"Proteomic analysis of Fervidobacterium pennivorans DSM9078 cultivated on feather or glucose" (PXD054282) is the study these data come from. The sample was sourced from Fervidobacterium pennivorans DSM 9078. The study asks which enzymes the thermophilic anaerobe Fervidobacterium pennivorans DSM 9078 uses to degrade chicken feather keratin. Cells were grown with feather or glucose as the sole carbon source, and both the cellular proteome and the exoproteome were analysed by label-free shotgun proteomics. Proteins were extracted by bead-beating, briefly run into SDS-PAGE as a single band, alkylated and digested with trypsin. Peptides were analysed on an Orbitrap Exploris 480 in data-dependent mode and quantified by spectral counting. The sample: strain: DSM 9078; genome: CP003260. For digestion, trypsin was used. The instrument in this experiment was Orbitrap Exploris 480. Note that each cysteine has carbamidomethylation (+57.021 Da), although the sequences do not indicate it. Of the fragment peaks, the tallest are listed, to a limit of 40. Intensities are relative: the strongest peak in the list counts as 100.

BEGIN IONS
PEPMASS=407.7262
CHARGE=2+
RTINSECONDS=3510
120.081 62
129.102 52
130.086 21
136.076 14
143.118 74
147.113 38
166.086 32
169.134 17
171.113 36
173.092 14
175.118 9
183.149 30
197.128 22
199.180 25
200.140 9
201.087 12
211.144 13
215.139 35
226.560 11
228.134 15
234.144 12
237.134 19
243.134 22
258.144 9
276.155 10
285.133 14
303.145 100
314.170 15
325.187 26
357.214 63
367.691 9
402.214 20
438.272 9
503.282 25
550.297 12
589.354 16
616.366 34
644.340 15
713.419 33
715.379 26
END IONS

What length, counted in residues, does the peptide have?
Its length is 7 residues.

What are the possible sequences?
VAEIVHF
Probability correct: 95%

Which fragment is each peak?
y2 = 303.145, a2 = 143.118, imm F = 120.081, b2 = 171.113, y1 = 166.086, y6 = 715.379, b6++ = 325.187, y3 = 402.214, y5 = 644.340, AEI internal = 314.170, y2-H2O = 285.133

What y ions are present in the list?
y1, y2, y3, y5 and y6.

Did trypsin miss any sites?
No site was missed.

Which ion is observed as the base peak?
The ion at m/z 303.145 is y2, corresponding to the last 2 residues (HF), charge 1+.

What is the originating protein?
Lactate dehydrogenase-like oxidoreductase (Ferpe_0133, H9U9U5), residues 165 to 171.